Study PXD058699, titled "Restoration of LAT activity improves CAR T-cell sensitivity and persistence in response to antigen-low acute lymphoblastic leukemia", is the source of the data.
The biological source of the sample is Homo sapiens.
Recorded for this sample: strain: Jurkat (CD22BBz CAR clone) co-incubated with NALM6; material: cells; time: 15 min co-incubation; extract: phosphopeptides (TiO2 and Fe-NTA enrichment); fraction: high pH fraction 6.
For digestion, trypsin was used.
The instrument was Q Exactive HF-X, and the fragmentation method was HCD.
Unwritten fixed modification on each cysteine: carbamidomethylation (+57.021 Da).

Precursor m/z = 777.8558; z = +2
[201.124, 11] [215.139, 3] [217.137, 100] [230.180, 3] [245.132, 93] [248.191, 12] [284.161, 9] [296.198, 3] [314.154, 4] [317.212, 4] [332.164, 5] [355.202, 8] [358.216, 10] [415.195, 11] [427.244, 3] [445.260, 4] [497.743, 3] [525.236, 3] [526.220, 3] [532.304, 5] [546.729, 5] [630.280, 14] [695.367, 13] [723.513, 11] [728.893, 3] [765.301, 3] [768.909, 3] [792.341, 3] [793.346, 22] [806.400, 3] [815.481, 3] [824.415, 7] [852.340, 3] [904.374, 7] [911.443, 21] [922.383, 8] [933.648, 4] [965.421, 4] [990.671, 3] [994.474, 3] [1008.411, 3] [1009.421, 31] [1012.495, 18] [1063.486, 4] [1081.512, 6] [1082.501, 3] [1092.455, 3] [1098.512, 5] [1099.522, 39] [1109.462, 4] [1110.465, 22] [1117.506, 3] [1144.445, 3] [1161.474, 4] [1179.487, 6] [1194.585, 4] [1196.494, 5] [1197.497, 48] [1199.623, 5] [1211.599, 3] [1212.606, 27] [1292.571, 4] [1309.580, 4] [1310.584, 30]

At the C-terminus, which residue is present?
Lysine, written K.

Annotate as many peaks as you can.
201.12 int LS, 217.14 a2, 230.18 y2-H2O, 245.13 b2, 248.19 y2, 314.15 int MLS-H2O, 317.21 y3-H3PO4, 332.16 int MLS, 358.22 b3, 415.20 y3, 525.24 y4-H2O, 526.22 y4-NH3, 532.30 y5-H3PO4, 546.73 y9-H2O++, 630.28 y5, 695.37 y6-H3PO4, 793.35 y6, 824.42 y7-H3PO4, 904.37 y7-H2O, 911.44 y8-H3PO4, 922.38 y7, 1009.42 y8, 1012.50 y9-H3PO4, 1092.46 y9-H2O, 1099.52 y10-H3PO4, 1110.47 y9, 1179.49 y10-H2O, 1197.50 y10, 1212.61 y11-H3PO4, 1292.57 y11-H2O, 1310.58 y11

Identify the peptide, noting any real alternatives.
1) LMLSTSEYSQS(+79.97)PK(+4.03) (very high, 99%)

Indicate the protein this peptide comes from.
TP53-binding protein 1 (TP53BP1, Q12888), residues 515 to 527.

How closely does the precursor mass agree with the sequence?
We calculate m/z 777.8566, so the error is -1.0 ppm.